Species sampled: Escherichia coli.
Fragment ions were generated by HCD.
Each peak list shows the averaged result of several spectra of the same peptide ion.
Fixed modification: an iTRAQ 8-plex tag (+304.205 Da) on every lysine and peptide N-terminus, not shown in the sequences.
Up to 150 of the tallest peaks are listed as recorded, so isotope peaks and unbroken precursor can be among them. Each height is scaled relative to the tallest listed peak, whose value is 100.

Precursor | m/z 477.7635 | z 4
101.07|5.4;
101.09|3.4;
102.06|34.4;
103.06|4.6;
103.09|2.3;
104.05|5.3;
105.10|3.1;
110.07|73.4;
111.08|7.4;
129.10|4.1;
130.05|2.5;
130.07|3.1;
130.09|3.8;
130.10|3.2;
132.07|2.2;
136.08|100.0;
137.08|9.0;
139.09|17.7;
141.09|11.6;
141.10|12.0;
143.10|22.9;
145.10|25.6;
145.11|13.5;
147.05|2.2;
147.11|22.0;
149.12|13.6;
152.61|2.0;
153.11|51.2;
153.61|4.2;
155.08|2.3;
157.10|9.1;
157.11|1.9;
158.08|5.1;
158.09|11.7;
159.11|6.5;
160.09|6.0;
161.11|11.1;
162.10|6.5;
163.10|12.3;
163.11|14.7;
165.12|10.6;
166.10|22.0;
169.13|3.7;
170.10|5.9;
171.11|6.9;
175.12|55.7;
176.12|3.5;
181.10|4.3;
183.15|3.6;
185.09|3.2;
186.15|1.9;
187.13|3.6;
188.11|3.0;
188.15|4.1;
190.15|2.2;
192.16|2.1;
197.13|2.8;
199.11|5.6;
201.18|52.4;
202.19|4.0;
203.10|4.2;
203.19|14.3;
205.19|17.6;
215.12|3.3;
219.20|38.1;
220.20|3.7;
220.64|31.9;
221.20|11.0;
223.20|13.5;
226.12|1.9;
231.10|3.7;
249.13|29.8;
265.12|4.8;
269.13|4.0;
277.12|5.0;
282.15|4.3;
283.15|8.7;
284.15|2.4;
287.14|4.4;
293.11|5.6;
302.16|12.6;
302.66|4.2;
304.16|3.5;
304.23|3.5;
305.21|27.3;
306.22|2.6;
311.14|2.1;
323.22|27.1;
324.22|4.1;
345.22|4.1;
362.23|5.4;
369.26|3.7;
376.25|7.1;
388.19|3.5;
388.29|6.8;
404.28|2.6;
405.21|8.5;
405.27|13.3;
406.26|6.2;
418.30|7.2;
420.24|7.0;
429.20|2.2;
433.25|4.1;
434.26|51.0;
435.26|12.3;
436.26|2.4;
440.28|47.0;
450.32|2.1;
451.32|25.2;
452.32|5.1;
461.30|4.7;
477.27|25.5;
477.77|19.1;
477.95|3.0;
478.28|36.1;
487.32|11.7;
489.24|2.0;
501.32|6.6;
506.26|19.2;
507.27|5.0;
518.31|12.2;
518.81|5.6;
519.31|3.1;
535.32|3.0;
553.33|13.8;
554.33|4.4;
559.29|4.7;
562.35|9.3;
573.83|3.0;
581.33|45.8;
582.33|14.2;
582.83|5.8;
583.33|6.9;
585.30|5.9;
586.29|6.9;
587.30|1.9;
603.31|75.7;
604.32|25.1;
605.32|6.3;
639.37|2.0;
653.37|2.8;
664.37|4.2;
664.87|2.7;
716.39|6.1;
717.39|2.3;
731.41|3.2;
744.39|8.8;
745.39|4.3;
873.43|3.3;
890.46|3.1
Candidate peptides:
- EFYEKPTTER | almost certain
PTMs: only the fixed ones
Monoisotopic mass: 1907.0250 Da
Intensity explained: 39%
Cleavages seen: 9 of 9
Source protein: Small ribosomal subunit protein bS21 (rpsU, P68679)
Residues: 36-45
Protein's organism: Escherichia coli
Ion assignments: imm. E at 102.06, imm. Y at 136.08, imm. Y isotope at 137.08, y1-H2O at 157.11, y1-NH3 at 158.09, y1 at 175.12, y1 isotope at 176.12, y2-NH3 at 287.14, y5^2 at 302.16, y5^2 isotope at 302.66, y2 at 304.16, cleaved tag at 305.21, cleaved tag isotope at 306.22, y3-NH3 at 388.19, y3 at 405.21, a1 at 406.26, int. PTTE at 429.20, b1 at 434.26, b1 isotope at 435.26, b1 2nd isotope at 436.26, precursor^4 at 477.77, y4-NH3 at 489.24, y4 at 506.26, y4 isotope at 507.27, y6^2 at 518.31, y6^2 isotope at 518.81, y6^2 2nd isotope at 519.31, a2 at 553.33, a2 isotope at 554.33, y7-H2O^2 at 573.83, b2 at 581.33, b2 isotope at 582.33, b2 2nd isotope at 583.33, y5-H2O at 585.30, y5-NH3 at 586.29, y5-NH3 isotope at 587.30, y5 at 603.31, y5 isotope at 604.32, y5 2nd isotope at 605.32, b5^2 at 653.37, y8^2 at 664.37, y8^2 isotope at 664.87, a3 at 716.39, a3 isotope at 717.39, b3 at 744.39, b3 isotope at 745.39, b4 at 873.43